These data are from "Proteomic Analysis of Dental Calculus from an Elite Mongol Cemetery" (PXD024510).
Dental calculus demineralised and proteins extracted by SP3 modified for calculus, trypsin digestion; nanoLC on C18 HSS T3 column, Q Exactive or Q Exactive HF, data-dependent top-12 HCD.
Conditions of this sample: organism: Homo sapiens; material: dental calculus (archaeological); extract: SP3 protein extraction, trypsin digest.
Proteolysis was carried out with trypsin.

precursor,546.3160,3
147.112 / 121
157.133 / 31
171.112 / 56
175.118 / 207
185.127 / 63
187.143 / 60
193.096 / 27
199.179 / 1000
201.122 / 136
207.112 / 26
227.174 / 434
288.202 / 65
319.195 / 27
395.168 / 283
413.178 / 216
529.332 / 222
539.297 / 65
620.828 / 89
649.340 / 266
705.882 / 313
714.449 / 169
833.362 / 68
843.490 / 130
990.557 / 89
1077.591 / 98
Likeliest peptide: IIIGYSFEGKPITAK [0.99]
Mods: none | Molecular formula: C78H125N17O21 | Monoisotopic mass: 1635.9236 Da | Mass error: +1.6 ppm | Matched intensity: 75% | Bonds covered: 10 of 14 | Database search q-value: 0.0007
Ion assignments:
* 147.112 = y1
* 171.112 = int IG
* 199.179 = a2
* 201.122 = y2-NH3
* 227.174 = b2
* 319.195 = y3
* 529.332 = y5
* 539.297 = y10++
* 620.828 = y11++
* 649.340 = y12++
* 705.882 = y13++
* 714.449 = y7
* 843.490 = y8
* 990.557 = y9
* 1077.591 = y10